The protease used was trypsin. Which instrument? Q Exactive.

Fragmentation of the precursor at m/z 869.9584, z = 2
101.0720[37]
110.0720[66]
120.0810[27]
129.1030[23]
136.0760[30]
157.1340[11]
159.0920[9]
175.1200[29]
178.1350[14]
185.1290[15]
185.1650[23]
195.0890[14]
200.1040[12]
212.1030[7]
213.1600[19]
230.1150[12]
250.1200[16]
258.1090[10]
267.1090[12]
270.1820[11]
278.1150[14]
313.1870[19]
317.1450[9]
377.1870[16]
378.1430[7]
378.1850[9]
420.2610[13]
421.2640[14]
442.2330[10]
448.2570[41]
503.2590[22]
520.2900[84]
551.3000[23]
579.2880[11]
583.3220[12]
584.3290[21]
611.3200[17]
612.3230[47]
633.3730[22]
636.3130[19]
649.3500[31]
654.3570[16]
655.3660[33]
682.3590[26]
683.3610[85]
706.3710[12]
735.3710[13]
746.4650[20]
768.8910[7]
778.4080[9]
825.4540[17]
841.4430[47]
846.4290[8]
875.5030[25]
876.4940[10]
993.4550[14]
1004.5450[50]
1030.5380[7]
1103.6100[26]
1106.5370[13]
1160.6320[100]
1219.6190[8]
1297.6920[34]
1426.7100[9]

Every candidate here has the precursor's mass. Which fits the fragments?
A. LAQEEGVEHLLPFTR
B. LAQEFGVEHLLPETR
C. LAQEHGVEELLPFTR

Final answer: C, LAQEHGVEELLPFTR.

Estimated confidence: very strong, 99%
Peaks accounted for: 175.12 y1, 520.29 y4, 633.37 y5, 746.47 y6, 875.50 y7, 1004.55 y8, 1103.61 y9, 1160.63 y10, 1297.69 y11, 649.35 y11++, 1426.71 y12, 185.13 b2, 313.19 b3, 442.23 b4, 579.29 b5, 636.31 b6, 735.37 b7, 993.46 b9, 1106.54 b10, 1219.62 b11, 503.26 y4-NH3, 768.89 y13-H2O++, 157.13 a2, 195.09 internal HG, 200.10 internal AQ, 230.12 internal QE-CO, 258.11 internal QE, 267.11 internal EH, 101.07 Imm-Q, 110.07 Imm-H, 120.08 Imm-F